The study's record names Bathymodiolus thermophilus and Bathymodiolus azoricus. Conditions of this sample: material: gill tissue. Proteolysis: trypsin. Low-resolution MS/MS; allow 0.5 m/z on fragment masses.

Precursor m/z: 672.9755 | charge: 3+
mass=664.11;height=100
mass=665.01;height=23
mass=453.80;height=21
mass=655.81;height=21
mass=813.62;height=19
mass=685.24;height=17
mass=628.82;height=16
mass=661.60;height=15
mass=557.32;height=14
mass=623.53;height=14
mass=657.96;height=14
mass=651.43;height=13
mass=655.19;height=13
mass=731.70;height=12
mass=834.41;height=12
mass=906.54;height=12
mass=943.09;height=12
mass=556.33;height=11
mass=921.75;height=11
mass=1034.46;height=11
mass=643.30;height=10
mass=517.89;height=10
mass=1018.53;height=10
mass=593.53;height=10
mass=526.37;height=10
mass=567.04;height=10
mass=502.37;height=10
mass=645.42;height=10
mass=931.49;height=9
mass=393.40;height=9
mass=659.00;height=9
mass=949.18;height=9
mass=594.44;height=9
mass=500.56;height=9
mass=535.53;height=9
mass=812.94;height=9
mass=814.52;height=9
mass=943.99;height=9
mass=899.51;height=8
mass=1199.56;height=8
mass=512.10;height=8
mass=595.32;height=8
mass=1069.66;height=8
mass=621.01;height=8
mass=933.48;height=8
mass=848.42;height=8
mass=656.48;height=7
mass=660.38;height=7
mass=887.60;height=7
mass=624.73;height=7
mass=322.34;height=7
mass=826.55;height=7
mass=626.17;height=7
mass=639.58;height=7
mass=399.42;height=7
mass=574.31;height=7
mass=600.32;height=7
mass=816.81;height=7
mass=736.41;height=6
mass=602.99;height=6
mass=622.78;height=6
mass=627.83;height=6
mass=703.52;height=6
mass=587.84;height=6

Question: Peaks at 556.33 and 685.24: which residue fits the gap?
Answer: Here the gap is 128.91, a match for glutamate (E) with its residue mass of 129.04.

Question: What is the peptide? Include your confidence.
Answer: GM[Oxidation]EKPSGDLSWQEYAFR, almost certain, 99%

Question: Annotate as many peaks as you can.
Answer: 322.34 is y2 | 393.40 is y3 | 556.33 is y4 | 600.32 is y9++ | 602.99 is b11++ | 657.96 is y10++ or b12-H2O++ | 685.24 is y5 | 703.52 is b7 | 731.70 is b13++ | 812.94 is b14++ | 848.42 is b15++ | 931.49 is b9 | 1018.53 is b10 | 1199.56 is y9

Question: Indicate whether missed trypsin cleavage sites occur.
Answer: Missed sites: 0.

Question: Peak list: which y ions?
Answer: y2, y3, y4, y5 and y9.

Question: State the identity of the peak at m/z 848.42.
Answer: What appears at m/z 848.42 is b15++, namely the first 15 residues (GMEKPSGDLSWQEYA), charge 2+.